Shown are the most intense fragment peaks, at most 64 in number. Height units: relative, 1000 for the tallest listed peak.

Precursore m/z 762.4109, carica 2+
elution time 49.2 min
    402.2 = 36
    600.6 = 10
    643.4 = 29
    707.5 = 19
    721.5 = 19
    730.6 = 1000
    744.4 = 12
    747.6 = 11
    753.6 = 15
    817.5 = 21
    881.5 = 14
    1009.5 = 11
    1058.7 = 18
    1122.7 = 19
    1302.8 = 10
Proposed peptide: [TMT6plex]-GDLGASSPSM[Oxidation]K[TMT6plex]
ID confidence: 99%
Modifications: a TMT 6/10/11-plex tag on the N-terminus, oxidation on M10 and a TMT 6/10/11-plex tag on K11; Calculated mass: 1522.8067 Da; Error: +0.4 ppm; Intensity explained: 89%; Bond coverage: 4 of 10; Protein: AHNAK nucleoprotein (Ahnak, E9Q616); Position in protein: 5093-5103; Order not shown by the fragments: G1-D2, L3-A5, P8-K11
Fragment annotation:
402.2	b2
643.4	b5
707.5	y4
730.6	b6
817.5	b7

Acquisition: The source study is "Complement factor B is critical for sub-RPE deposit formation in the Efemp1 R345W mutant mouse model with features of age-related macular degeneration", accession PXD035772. The sample originates from Mus musculus. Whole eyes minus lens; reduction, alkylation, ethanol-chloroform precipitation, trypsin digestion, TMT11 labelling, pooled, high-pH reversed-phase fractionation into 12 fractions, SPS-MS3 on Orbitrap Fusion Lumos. The proteins had been digested by trypsin. MS/MS on Orbitrap Fusion Lumos, fragmentation by CID. Expect fragment mass errors of up to 0.5 m/z.